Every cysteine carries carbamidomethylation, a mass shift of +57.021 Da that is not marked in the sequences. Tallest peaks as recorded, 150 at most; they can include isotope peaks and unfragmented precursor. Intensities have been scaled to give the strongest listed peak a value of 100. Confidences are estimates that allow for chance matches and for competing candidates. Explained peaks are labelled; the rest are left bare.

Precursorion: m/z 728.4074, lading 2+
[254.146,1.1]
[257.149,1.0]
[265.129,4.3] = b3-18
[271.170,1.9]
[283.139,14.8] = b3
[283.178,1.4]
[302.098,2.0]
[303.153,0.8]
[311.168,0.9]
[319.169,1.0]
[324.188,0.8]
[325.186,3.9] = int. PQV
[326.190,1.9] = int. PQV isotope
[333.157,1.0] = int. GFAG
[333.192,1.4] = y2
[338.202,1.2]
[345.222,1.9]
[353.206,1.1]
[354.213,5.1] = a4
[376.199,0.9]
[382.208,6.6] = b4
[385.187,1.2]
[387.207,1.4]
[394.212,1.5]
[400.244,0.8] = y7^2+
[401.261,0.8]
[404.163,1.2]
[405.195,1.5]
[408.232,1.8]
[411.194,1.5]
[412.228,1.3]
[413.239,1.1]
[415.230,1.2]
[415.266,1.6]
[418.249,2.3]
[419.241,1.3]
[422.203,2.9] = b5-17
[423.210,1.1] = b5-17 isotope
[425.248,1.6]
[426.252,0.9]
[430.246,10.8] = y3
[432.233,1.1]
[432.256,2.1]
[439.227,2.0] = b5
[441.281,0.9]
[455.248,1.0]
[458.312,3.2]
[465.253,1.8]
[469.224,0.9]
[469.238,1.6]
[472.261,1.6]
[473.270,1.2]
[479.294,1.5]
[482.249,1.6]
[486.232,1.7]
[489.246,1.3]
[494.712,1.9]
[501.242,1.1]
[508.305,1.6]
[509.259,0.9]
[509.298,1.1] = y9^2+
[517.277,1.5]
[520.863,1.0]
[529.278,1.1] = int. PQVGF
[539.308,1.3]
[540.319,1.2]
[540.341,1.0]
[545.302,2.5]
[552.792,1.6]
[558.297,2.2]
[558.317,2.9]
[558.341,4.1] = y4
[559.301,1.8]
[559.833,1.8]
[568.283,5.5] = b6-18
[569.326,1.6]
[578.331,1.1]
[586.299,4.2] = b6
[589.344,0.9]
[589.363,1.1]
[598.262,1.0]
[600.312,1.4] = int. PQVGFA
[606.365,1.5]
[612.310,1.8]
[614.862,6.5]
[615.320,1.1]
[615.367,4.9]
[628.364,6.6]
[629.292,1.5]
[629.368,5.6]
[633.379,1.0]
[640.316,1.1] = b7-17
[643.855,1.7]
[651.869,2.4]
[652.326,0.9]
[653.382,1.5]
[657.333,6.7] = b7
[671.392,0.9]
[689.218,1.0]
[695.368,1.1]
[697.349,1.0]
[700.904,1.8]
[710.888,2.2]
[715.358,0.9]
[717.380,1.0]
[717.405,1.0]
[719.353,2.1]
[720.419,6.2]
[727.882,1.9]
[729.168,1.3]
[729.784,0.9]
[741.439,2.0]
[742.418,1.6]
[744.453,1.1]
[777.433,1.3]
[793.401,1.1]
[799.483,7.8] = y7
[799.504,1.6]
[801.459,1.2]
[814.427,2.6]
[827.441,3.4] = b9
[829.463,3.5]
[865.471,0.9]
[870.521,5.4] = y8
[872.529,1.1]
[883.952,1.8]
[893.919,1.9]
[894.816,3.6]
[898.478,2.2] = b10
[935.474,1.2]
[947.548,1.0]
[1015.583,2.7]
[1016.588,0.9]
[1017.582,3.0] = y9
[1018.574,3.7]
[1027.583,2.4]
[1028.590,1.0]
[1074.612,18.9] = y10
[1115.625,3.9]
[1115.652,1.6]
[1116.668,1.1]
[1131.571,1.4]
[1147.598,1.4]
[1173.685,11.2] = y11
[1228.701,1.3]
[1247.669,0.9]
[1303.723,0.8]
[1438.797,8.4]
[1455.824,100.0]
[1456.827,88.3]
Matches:
1. GPQVGFAGIAKPWK	very high
Elemental formula: C70H106N18O16
Monoisotopic mass: 1454.8034 Da
Mass error: -2.2 ppm
Matched intensity: 25%
Bonds covered: 9 of 13
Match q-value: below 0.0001
Protein: Tetraacyldisaccharide 4'-kinase (lpxK, B8GYH3)
Protein positions: 237-250
Protein's organism: Caulobacter vibrioides
Measured neutral mass: 1454.800 Da
Order not shown by the fragments: G1-Q3, G8-I9, W13-K14

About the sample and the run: Origin (species): Caulobacter vibrioides NA1000. Sample conditions: strain: NA1000; material: whole cells. Protease used: trypsin. The experiment used timsTOF Pro as its mass spectrometer.